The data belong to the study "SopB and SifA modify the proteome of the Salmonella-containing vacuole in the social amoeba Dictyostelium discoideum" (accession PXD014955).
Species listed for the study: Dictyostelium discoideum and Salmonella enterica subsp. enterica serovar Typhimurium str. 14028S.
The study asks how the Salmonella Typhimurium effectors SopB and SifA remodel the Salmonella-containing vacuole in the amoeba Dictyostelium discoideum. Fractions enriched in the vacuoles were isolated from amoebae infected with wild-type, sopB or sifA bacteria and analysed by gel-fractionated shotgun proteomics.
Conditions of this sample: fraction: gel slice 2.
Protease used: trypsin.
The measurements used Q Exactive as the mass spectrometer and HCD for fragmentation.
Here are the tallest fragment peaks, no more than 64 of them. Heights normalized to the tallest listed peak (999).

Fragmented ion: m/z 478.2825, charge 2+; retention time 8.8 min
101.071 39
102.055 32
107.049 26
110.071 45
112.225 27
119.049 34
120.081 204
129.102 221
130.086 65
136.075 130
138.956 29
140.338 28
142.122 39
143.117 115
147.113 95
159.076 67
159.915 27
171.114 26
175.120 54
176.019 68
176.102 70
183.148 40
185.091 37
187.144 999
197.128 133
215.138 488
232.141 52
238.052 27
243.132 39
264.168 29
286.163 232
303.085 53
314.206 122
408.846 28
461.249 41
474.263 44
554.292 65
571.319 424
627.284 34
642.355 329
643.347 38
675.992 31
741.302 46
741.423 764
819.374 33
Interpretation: TIVAPIE(+57.02)R
Assignment confidence: 0.70
Ion assignments: y1 175.120; y3 474.263; y4 571.319; y4²⁺ 286.163; y5 642.355; y6 741.423; b2 215.138; b3 314.206; y4-NH3 554.292; b2-H2O 197.128; a2 187.144; VA-CO internal 143.117; VA internal 171.114